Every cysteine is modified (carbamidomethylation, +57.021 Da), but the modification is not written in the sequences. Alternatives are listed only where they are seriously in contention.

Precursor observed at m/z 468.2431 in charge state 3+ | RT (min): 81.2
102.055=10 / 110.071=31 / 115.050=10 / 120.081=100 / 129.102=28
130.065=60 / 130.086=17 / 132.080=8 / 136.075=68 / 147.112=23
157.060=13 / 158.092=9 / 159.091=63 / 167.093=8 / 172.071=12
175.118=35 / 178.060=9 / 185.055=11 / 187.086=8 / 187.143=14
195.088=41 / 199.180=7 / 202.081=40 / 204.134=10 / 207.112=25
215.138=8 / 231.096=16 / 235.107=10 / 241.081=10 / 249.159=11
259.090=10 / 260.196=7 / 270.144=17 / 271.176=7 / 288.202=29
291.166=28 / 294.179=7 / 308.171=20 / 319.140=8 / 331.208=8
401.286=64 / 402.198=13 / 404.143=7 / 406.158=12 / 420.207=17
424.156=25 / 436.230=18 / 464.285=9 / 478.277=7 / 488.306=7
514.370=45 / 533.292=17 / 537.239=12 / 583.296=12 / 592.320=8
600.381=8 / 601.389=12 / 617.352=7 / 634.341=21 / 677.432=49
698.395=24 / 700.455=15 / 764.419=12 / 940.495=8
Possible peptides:
1) GHIQFWTLESGK [near certain]
PTMs: none
Elemental formula: C65H95N17O18
Precursor mass error: +2.4 ppm
Share of listed intensity explained: 37%
Cleavages seen: 10 of 11
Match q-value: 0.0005
Source protein: EML1_2 (MEDL_64875, A0A8S3VAL6)
Position in protein: 127-138
Species: Mytilus edulis
Precursor neutral mass: 1401.707 Da
Ion assignments:
102.055 Imm-E
110.071 Imm-H
120.081 Imm-F
129.102 y1-H2O
130.086 y1-NH3
147.112 y1
159.091 Imm-W
167.093 a2
195.088 b2
204.134 y2
291.166 y3
308.171 b3
402.198 y4-H2O
420.207 y4
436.230 b4
533.292 y5
583.296 b5
634.341 y6

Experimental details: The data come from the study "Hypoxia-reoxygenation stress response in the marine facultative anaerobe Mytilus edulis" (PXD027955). Species sampled: Mytilus edulis. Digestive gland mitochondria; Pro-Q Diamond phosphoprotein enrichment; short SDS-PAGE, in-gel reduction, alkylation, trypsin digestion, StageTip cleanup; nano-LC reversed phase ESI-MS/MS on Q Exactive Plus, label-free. Experimental condition: material: digestive gland mitochondria; extract: phosphoprotein enrichment; treatment: hypoxia-reoxygenation (10 min anoxia, 15 min reoxygenation). Digestion enzyme: trypsin.